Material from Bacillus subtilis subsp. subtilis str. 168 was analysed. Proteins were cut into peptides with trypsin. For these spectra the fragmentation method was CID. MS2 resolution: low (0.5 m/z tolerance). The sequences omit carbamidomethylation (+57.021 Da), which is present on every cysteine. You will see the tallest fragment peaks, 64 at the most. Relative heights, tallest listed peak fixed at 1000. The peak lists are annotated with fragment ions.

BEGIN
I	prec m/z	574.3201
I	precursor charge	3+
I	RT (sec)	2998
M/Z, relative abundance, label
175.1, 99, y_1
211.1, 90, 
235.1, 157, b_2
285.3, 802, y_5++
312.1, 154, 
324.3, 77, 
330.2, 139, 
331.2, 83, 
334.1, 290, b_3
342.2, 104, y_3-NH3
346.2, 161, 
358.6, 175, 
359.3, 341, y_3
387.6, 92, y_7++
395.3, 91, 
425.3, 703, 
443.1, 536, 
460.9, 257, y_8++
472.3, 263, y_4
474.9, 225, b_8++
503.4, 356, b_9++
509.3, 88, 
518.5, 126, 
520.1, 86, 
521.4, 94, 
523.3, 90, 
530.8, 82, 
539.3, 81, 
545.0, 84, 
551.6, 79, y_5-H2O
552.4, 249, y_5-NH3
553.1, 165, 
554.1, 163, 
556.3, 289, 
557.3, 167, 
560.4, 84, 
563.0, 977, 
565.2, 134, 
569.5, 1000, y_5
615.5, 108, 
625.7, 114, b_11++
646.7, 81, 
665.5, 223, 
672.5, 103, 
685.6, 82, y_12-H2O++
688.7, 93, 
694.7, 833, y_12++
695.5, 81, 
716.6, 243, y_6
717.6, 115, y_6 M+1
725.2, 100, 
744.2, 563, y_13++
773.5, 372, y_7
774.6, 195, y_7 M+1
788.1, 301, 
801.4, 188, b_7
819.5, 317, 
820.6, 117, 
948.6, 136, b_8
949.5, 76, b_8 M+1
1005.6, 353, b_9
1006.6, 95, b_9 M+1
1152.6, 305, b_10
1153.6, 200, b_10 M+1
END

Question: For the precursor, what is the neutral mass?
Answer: 1719.938 Da, found by subtracting 1.00728 from the m/z and multiplying the difference by 3.

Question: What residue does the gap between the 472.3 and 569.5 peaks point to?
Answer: For a gap of 97.2, the match is proline (P), with residue mass 97.1.

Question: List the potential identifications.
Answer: SM[+15.9949]VPKELFGFPLIAR
Confidence in the match: very high

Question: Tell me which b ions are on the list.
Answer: b2, b3, b7, b8, b9, b10 and b11.

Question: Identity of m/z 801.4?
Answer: Assignment for m/z 801.4: b_7, i.e. the first 7 residues (SMVPKEL), charge 1+.

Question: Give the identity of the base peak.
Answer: Peak m/z 569.5 -> y_5: the last 5 residues (PLIAR), charge 1+.

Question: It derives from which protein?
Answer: Putative sensory transducer protein YfmS (yfmS, O06477), residues 80 to 94.